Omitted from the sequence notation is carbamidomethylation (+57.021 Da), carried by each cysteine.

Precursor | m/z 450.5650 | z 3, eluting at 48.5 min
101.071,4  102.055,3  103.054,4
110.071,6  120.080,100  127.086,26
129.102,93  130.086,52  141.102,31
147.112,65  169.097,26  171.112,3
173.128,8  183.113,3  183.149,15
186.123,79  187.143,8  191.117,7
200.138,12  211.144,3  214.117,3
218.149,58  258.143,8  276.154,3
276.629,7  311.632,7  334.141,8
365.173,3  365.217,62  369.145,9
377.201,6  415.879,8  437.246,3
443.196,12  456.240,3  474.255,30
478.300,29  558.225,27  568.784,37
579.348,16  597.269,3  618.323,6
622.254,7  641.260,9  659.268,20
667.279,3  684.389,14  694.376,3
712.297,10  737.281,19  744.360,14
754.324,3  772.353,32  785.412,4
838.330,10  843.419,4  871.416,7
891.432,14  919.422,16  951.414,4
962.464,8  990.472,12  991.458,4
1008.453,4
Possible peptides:
- NVGRGGDDTLFAK | 99%
Calculated mass: 1348.6735 Da
Intensity explained: 55%
Bonds covered: 8 of 12
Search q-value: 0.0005
Source protein: Large ribosomal subunit protein bL27 (rpmA, P05657)
Location: 58-70
Taxon: Bacillus subtilis
Measured neutral mass: 1348.673 Da
Residues the ladder does not order: G3-D7
Fragment ions:
147.112	y1
218.149	y2
365.217	y3
183.113	y3^2
478.300	y4
579.348	y5
694.376	y6
568.784	y11^2
618.323	y12^2
214.117	b2
129.102	y1-18
130.086	y1-17
200.138	y2-18
186.123	a2
120.080	imm(F)

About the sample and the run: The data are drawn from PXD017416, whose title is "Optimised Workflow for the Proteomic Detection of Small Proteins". The sample analysed here came from Bacillus subtilis subsp. subtilis str. 168. Sample details: strain: 168 trp+; material: cells (intracellular proteins); extract: Lys-C digest; method: Q Exactive, HCD. Frag. method: HCD.